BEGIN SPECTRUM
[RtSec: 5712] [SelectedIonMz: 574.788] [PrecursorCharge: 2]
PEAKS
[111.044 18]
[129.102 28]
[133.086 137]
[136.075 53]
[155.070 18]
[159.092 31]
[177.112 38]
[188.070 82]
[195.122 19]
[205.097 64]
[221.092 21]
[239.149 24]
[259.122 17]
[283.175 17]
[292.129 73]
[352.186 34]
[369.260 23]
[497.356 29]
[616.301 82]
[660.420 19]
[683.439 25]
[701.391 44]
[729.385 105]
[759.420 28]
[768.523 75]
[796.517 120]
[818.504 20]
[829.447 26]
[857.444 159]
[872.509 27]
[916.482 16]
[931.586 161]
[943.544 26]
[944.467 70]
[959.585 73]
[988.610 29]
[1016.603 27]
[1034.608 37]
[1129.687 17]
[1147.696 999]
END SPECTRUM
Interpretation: RMWAAIQSW - 99%
Modifications: none | Calculated mass: 1147.5597 Da | Bonds covered: 4 of 8 | Source protein: Protein zer-1 homolog (ZER1, Q7Z7L7) | Location: 662-670 | Organism: Homo sapiens | Neutral mass: 1147.561 Da | Order not fixed by the main ion series: R1-A5
Fragment matches: 159.092 imm. W | 205.097 y1 | 292.129 y2 | 616.301 b5 | 701.391 a6 | 729.385 b6 | 829.447 a7 | 857.444 b7 | 916.482 a8 | 944.467 b8
Probably co-isolated: RVIKWLYGL, 2+, precursor 574.35. Ions: 352.186 y3 | 369.260 b3 | 497.356 b4 | 683.439 b5 | 796.517 b6 | 959.585 b7 | 1016.603 b8

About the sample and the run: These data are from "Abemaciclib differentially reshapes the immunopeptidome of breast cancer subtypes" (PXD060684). Sample: Homo sapiens. MHC-I associated peptides dried, solubilized in 5% ACN/4% formic acid, separated on 25 cm Aurora C18 column with 106-min gradient on Vanquish Neo UHPLC; Orbitrap Ascend, DDA with HCD 27%. The sample: strain: CAMA-1; material: cell line; health: breast adenocarcinoma (HR+); treatment: abemaciclib. No protease step here; the peptides were measured undigested. Spectra were acquired on LTQ FT.